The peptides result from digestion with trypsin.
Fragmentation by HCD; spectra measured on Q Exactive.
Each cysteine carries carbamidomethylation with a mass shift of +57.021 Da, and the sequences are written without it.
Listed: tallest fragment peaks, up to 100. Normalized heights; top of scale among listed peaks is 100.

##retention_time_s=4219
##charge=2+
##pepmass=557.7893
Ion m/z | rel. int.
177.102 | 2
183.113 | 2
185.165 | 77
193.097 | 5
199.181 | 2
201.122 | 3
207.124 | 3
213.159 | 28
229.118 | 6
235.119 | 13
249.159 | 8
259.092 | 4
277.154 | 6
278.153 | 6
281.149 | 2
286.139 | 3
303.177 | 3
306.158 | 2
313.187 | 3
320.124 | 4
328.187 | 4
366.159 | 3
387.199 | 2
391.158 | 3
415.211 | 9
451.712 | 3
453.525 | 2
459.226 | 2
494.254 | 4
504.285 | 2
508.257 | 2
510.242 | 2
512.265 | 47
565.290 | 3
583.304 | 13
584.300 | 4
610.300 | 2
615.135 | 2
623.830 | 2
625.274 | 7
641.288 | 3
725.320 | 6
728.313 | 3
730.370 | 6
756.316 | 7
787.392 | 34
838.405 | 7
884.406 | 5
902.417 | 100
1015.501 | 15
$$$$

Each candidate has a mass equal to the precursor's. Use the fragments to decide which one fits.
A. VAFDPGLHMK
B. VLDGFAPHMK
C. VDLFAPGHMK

B
The b and y ions that match come to 4 for A, 12 for B and 6 for C.

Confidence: confident, 99%
Annotation: 278.153 [y2], 415.211 [y3], 512.265 [y4], 583.304 [y5], 730.370 [y6], 787.392 [y7], 902.417 [y8], 451.712 [y8++], 1015.501 [y9], 508.257 [y9++], 213.159 [b2], 328.187 [b3], 494.254 [y4-H2O], 884.406 [y8-H2O], 185.165 [a2], 201.122 [internal LD-CO], 207.124 [internal PH-CO], 229.118 [internal LD], 235.119 [internal PH], 286.139 [internal LDG], 306.158 [internal APH], 320.124 [internal DGF], 366.159 [internal PHM], 391.158 [internal DGFA]